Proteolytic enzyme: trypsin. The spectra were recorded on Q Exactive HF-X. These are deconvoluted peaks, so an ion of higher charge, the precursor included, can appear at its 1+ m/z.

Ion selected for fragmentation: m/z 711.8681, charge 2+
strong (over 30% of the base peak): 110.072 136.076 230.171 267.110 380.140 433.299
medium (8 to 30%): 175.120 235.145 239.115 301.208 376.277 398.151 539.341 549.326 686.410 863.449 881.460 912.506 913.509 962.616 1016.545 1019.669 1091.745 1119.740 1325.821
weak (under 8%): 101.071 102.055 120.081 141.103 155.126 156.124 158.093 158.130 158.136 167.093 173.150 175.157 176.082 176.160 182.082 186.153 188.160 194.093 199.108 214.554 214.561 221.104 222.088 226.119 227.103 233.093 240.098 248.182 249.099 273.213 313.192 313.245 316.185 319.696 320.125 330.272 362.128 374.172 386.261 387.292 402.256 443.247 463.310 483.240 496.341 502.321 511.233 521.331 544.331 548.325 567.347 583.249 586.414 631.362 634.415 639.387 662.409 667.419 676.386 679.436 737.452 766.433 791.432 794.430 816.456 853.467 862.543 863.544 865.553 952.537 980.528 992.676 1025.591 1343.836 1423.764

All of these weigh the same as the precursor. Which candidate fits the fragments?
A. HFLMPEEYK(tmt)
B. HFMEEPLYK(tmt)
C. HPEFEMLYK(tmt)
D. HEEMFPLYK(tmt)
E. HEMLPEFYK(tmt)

E; HEMLPEFYK(tmt).

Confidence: almost certain
Fragment annotation: 376.28 -> y1+, 539.34 -> y2+, 686.41 -> y3+, 912.51 -> y5+, 1025.59 -> y6+, 267.11 -> b2+, 398.15 -> b3+, 511.23 -> b4+, 521.33 -> y2-H2O+, 249.10 -> b2-H2O+, 380.14 -> b3-H2O+, 239.12 -> a2+, 483.24 -> a4+, 374.17 -> internal-PEF, 102.06 -> imm E, 110.07 -> imm H, 120.08 -> imm F, 136.08 -> imm Y, 230.17 -> intact tag